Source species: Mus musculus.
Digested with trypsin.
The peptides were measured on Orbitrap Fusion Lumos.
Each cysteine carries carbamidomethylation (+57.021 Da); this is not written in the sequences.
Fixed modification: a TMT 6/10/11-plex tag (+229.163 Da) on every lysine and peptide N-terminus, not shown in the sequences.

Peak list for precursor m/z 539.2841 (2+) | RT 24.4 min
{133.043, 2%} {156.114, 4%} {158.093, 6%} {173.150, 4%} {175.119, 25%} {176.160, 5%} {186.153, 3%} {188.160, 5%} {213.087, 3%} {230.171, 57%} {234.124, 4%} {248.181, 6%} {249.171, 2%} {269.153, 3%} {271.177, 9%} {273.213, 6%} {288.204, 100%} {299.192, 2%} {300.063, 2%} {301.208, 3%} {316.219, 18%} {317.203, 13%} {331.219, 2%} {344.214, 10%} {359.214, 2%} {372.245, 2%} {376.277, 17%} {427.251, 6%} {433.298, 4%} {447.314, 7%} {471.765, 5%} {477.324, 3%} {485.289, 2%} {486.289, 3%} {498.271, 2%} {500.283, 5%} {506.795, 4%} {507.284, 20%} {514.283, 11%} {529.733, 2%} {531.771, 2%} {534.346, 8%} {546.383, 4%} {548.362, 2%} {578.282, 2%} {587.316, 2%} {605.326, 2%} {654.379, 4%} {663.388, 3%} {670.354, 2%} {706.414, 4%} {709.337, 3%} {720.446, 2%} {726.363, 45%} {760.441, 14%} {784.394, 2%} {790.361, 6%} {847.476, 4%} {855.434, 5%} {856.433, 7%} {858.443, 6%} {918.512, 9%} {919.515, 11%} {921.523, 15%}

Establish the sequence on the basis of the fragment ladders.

The precursor m/z of 539.2841 at charge 2+ translates to a neutral mass of 1076.554 Da.

The y series goes from the C-terminus, and its starting value is water plus a proton (19.018):
y1 175.119: +156.101 = R
y2 288.204: +113.085 = L/I
y4 500.283: +212.079 = a gap, perhaps D + P
y5 587.316: +87.033 = S
Last y ion to whole peptide (MH+): 490.24 = a gap, perhaps C(+57.02) + T, or M(+15.99) + N, after taking off the terminal +229.16

b series, read from the N-terminus, beginning at a proton (1.007):
b1 344.214: +343.207 = N with the terminal +229.16
b3 578.282: +234.068 = a gap, perhaps M(+15.99) + S
b5 790.361: +212.079 = a gap, perhaps D + P
Between the last b ion and the whole peptide (MH+ - H2O): 269.19 = a gap, perhaps L/I + R

b 344.214 plus y 587.316 differs from the neutral mass plus two protons by 147.04 = M(+15.99)

Together the steps give NM(+15.99)S[gap 212.079]LR, with each open stretch written as its mass. Each L may be isoleucine.

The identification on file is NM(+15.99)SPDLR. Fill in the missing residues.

PD weighs 212.080, for the gap of 212.079.
The peptide's calculated mass is 1076.549 Da.

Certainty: high, 99%
Matched peaks: 158.093: y1-NH3 | 175.119: y1 | 230.171: intact tag | 271.177: y2-NH3 | 288.204: y2 | 316.219: a1 | 344.214: b1 | 427.251: b2-CH4SO | 500.283: y4 | 507.284: p-CH4SO^2 | 514.283: b3-CH4SO | 578.282: b3 | 587.316: y5 | 670.354: y6-CH4SO | 726.363: b5-CH4SO | 790.361: b5